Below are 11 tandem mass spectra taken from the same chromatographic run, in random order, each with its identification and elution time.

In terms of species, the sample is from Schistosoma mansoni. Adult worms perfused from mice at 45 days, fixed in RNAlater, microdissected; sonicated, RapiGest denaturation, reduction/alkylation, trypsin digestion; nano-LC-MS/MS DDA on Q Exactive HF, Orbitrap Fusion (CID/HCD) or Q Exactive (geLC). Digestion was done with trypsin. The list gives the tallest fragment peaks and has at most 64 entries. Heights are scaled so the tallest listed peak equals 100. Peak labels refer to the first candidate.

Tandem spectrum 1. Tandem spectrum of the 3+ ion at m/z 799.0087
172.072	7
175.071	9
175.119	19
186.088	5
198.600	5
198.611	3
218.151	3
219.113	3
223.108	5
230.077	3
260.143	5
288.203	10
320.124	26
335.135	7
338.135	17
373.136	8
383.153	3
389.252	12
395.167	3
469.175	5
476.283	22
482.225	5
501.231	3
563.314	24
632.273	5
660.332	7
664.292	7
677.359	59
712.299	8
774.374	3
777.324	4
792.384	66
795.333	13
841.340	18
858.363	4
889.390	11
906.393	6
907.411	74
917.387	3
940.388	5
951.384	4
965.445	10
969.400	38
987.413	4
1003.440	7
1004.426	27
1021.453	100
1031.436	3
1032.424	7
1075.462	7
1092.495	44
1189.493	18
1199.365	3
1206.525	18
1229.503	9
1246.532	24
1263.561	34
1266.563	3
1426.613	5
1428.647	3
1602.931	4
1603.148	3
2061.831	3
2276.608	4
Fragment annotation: y1 (175.119), y2 (288.203), y3 (389.252), y4 (476.283), y5 (563.314), y6 (677.359), y7 (792.384), y8 (907.411), y9 (1021.453), y10 (1092.495), y11 (1206.525), y12 (1263.561), y13 (1426.613), b2 (175.071), b3 (338.135), b4 (469.175), b6 (712.299), b7 (841.340), b8 (969.400), b10 (1189.493), y6-NH3 (660.332), y7-H2O (774.374), y9-H2O (1003.440), y9-NH3 (1004.426), y10-NH3 (1075.462), y12-NH3 (1246.532), b3-H2O (320.124), b8-H2O (951.384), internal GN (172.072), internal NA (186.088), internal ND (230.077), internal MK (260.143), internal YGN (335.135), internal DEQ (373.136), internal KDEQ (501.231)
Top candidate: SSYMKDEQYGNANDDNSSTLR, very high
Retention time: 31.2 min

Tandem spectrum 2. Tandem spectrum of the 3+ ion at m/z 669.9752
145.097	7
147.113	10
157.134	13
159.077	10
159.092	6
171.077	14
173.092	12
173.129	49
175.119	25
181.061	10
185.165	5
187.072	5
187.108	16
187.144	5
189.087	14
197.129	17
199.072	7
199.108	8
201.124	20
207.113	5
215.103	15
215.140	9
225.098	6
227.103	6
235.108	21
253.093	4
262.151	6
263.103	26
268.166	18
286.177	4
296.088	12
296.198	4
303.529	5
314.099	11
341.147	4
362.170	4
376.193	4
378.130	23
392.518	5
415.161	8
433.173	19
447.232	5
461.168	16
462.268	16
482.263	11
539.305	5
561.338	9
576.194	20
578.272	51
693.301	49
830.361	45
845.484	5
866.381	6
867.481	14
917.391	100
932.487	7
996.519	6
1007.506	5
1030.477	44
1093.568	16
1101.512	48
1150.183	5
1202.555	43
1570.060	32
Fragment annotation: y1 (175.119), y2 (262.151), y3 (376.193), y4 (447.232), y5 (578.272), y6 (693.301), y7 (830.361), y8 (917.391), y9 (1030.477), y10 (1101.512), y11 (1202.555), b2-H2O (199.072), b3-H2O (314.099), b4-H2O (461.168), b5-H2O (576.194), a2 (189.087), internal TA-CO (145.097), internal TA (173.092), internal LS-CO (173.129), internal DV-CO (187.108), internal LT-CO (187.144), internal LT-H2O (197.129), internal LS (201.124), internal DV (215.103), internal LT (215.140), internal SH (225.098), internal DF-CO (235.108), internal HD (253.093), internal DF (263.103), internal LTA-H2O (268.166), internal LTA (286.177), internal FDV (362.170), internal DFD (378.130)
Top candidate: ESDFDVLTALSHDMANSR, very high
Retention time: 68.2 min

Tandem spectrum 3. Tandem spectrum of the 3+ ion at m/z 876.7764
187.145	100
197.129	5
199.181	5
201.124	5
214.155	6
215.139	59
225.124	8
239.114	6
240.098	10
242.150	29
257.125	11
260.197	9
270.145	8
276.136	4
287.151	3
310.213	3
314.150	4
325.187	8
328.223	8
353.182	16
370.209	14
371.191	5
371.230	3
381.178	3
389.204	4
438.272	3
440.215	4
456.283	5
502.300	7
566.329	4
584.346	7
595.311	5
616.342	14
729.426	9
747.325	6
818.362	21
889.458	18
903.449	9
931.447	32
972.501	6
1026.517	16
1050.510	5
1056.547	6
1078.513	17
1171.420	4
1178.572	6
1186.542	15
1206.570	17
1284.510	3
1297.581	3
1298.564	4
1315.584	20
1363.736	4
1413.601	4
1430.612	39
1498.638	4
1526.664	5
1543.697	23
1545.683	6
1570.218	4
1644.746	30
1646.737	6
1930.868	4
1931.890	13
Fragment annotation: y2 (260.197), y4 (502.300), y5 (616.342), y6 (729.426), y7 (889.458), y8 (1026.517), y9 (1186.542), y10 (1315.584), y11 (1430.612), y12 (1543.697), y13 (1644.746), y16 (1931.890), b2 (215.139), b3 (328.223), b4 (456.283), b5 (584.346), y3-NH3 (371.230), y10-H2O (1297.581), y10-NH3 (1298.564), y11-NH3 (1413.601), y12-NH3 (1526.664), y18-NH3 2+ (1078.513), b2-H2O (197.129), b3-H2O (310.213), b4-H2O (438.272), b5-H2O (566.329), a2 (187.145), internal LS (201.124), internal IQ-CO (214.155), internal IQ (242.150), internal QQ (257.125), internal IQQ (370.209), internal SSLT (389.204)
Top candidate: TIIQQLSSLTLDEC[+57.0215]HC[+57.0215]LNNQLK, very high
Retention time: 68.0 min

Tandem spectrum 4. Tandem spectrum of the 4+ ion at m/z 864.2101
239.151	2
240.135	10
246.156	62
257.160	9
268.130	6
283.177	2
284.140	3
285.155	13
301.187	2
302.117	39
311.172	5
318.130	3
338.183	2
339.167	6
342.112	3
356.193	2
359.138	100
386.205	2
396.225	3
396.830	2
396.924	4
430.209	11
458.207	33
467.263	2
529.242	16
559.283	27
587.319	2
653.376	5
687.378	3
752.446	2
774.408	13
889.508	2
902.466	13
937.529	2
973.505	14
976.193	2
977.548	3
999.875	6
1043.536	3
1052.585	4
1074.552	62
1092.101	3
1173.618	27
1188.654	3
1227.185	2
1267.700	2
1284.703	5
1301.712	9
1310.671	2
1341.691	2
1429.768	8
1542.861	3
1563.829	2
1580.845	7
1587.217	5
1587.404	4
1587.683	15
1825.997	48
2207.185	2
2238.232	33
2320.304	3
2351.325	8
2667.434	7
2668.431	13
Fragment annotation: y2 (246.156), y5 (559.283), y6 (687.378), y7 (774.408), y8 (902.466), y9 (973.505), y10 (1074.552), y11 (1173.618), y11 2+ (587.319), y12 (1301.712), y13 (1429.768), y14 (1542.861), y16 (1825.997), y17 2+ (977.548), y20 (2238.232), y21 (2351.325), y24 (2668.431), b2 (302.117), b3 (359.138), b4 (458.207), b5 (529.242), y12-NH3 (1284.703), b3-NH3 (342.112), a4 (430.209), internal QK (257.160), internal PW (284.140), internal QGV (285.155), internal TDT (318.130), internal QGVA (356.193), internal TLGN (386.205), internal PWLQK (653.376), internal PWLQKV (752.446)
Top candidate: [+42.0106]-MQGVAASVTDTLGNLKPWLQKVTAQSKPTDAR, very high
Retention time: 78.4 min

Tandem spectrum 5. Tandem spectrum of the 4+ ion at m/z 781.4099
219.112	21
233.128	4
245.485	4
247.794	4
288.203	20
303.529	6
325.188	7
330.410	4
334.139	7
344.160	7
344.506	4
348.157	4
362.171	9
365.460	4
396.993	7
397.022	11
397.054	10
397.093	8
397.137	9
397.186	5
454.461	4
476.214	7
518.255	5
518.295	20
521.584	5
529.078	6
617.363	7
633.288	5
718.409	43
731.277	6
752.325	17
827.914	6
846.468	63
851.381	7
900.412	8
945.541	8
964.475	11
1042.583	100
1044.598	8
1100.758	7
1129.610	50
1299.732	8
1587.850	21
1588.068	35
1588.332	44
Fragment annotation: y2 (288.203), y4 (518.295), y5 (617.363), y6 (718.409), y7 (846.468), y8 (945.541), y9 (1042.583), y10 (1129.610), y12 (1299.732), b2 (219.112), b5 (476.214), b7 (752.325), b8 (851.381), b9 (964.475), internal PVQ (325.188), internal FAD (334.139), internal PYT-H2O (344.160), internal AFE (348.157), internal PYT (362.171)
Top candidate: AFADAFEVIPYTLAENAGLSPVQTVTELR, very high
Retention time: 90.6 min

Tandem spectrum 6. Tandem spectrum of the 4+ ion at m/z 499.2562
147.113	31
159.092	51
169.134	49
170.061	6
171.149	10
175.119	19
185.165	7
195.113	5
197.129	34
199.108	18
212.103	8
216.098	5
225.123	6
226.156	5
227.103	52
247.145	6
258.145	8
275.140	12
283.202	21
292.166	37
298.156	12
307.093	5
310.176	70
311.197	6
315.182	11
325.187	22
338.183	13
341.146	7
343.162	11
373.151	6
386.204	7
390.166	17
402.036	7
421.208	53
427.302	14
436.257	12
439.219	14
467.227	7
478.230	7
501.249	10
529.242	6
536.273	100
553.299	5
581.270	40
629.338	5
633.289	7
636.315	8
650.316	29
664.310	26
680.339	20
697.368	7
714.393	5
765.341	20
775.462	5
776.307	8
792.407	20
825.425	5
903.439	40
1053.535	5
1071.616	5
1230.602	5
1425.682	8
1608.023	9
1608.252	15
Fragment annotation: y1 (147.113), y2 (310.176), y3 (439.219), y4 (536.273), y5 (650.316), y6 (765.341), b2 (292.166), b4 (478.230), b5 (664.310), b6 (792.407), y3-H2O (421.208), y5-NH3 (633.289), b2-NH3 (275.140), a5 (636.315), internal PV-CO (169.134), internal PV (197.129), internal PE-CO (199.108), internal NP (212.103), internal KP (226.156), internal PE (227.103), internal WK (315.182), internal PVQ (325.187), internal NPE (341.146), internal IDN (343.162), internal GEW (373.151), internal PEY (390.166), internal KGEW (501.249), internal PVQID (553.299), W immonium (159.092)
Top candidate: YKGEWKPVQIDNPEYK, very high
Retention time: 40.4 min

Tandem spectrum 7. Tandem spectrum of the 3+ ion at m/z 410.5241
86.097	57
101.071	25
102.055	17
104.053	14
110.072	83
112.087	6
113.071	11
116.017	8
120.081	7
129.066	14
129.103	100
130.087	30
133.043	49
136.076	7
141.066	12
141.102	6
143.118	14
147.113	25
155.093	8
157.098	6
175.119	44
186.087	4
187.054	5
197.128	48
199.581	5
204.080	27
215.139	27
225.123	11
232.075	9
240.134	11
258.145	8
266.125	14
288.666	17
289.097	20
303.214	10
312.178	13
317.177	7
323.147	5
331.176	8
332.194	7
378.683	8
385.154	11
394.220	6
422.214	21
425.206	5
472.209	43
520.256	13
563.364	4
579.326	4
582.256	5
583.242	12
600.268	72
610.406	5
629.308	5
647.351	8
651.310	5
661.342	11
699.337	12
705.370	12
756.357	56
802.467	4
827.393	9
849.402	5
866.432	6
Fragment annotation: y1 (175.119), y2 (312.178), y3 (472.209), y4 (600.268), y5 (699.337), y6 (756.357), y6 2+ (378.683), y7 (827.393), y4-H2O (582.256), y4-NH3 (583.242), b2-H2O (225.123), b3-H2O (385.154), a1 (102.055), a2 (215.139), internal AG (129.066), internal GV-CO (129.103), internal GV (157.098), internal C[+57.0215]A-CO (204.080), internal C[+57.0215]A (232.075), internal QC[+57.0215] (289.097), L/I immonium (86.097), Q immonium (101.071), H immonium (110.072), R-NH3 immonium (112.087), C(cam) immonium (133.043)
Top candidate: ELC[+57.0215]AGVQC[+57.0215]HR, very high
Retention time: 21.2 min

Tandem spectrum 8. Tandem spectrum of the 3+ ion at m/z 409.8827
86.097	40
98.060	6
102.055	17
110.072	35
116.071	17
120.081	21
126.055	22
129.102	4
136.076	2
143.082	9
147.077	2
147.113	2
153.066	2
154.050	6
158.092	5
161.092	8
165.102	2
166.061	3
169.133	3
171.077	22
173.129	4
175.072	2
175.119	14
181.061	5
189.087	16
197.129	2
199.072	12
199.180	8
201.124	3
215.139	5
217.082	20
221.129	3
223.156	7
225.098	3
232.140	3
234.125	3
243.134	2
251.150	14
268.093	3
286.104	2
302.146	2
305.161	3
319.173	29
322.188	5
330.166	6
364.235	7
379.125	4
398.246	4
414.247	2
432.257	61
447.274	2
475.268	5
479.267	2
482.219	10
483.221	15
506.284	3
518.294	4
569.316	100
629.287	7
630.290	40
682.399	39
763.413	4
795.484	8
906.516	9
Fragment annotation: y1 (175.119), y2 (232.140), y3 (319.173), y4 (432.257), y5 (569.316), y6 (682.399), y7 (795.484), y7 2+ (398.246), y9 2+ (506.284), b2 (217.082), y1-NH3 (158.092), y3-NH3 (302.146), y4-H2O (414.247), y8-H2O (906.516), b2-H2O (199.072), b3-H2O (286.104), a1 (102.055), a2 (189.087), internal SS-CO (147.077), internal LS-CO (173.129), internal SS (175.072), internal LS (201.124), internal EL-CO (215.139), internal LH-CO (223.156), internal EL (243.134), internal LH (251.150), internal SEL (330.166), internal LLH (364.235), L/I immonium (86.097), H immonium (110.072)
Top candidate: ESSELLHLSGR, very high
Retention time: 36.2 min

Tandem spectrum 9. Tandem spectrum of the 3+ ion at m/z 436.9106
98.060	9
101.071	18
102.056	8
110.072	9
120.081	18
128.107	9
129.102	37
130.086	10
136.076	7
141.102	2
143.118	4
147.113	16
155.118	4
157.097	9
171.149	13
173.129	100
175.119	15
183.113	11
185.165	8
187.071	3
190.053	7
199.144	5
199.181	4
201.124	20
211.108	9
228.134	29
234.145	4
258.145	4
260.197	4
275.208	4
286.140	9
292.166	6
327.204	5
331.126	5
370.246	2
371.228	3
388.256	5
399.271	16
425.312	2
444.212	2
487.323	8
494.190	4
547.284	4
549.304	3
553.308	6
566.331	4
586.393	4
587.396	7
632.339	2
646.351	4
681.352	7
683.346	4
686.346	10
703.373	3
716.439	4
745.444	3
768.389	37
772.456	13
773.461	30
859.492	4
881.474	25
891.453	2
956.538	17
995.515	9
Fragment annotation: y1 (147.113), y2 (275.208), y4 (566.331), y5 (681.352), y6 (768.389), y7 (881.474), y8 (995.515), b2 (201.124), y1-H2O (129.102), y1-NH3 (130.086), y4-NH3 (549.304), b2-H2O (183.113), a2 (173.129), internal VLN (327.204), internal SDQ (331.126), internal ISDQ (444.212), internal SDQY (494.190), Q immonium (101.071), Y immonium (136.076)
Top candidate: TVLNISDQYKK, very high
Probably mixed in: VGEVVQLK/2 at m/z 436.27, with b2 (157.097), y2 (260.197), b3 (286.140), y3 (388.256), y4 (487.323), y5 (586.393), y7 (772.456)
Retention time: 33.1 min

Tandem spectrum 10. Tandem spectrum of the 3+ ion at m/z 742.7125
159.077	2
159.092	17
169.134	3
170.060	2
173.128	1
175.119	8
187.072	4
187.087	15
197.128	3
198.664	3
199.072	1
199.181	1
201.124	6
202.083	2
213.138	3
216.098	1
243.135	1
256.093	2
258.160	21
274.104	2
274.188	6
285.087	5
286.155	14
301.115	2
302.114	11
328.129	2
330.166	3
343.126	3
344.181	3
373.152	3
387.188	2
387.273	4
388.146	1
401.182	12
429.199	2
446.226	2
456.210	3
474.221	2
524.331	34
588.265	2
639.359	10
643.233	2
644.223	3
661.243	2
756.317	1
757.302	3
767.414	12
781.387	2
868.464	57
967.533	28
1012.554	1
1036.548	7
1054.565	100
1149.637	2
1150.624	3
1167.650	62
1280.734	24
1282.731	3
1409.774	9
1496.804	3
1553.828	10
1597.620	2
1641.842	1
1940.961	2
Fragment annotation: y1 (175.119), y2 (274.188), y3 (387.273), y4 (524.331), y5 (639.359), y6 (767.414), y7 (868.464), y8 (967.533), y9 (1054.565), y10 (1167.650), y11 (1280.734), y12 (1409.774), y13 (1496.804), y14 (1553.828), y18 (1940.961), b2 (286.155), b3 (401.182), y9-H2O (1036.548), y10-H2O (1149.637), y10-NH3 (1150.624), a2 (258.160), internal DA-CO (159.077), internal LS-CO (173.128), internal DA (187.072), internal LS (201.124), internal NS (202.083), internal EL (243.135), internal GSE-H2O (256.093), internal GSE (274.104), internal DAN (301.115), internal WD (302.114), internal SEL (330.166), internal WDA (373.152), internal GSEL (387.188), internal DANS (388.146), W immonium (159.092)
Top candidate: VWDANSGSELLSVTQDHIVR, very high
Retention time: 58.2 min

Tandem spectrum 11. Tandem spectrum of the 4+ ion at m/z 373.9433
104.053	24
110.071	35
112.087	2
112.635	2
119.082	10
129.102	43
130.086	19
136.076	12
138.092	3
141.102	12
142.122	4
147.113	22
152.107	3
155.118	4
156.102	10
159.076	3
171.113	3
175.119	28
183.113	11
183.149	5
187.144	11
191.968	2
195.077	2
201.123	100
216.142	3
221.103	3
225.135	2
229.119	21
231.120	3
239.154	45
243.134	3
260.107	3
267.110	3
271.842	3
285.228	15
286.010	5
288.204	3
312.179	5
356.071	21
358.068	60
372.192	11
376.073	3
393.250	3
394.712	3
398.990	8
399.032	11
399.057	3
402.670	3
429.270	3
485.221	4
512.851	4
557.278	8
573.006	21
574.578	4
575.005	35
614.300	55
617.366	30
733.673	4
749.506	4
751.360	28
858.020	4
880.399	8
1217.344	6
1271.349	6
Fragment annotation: y1 (175.119), y2 (312.179), y5 (557.278), y6 (614.300), y7 (751.360), y8 (880.399), b2 (229.119), a2 (201.123), H immonium (110.071), R-NH3 immonium (112.087)
Top candidate: DLLTGLEHGSGTHR, very high
Retention time: 39.2 min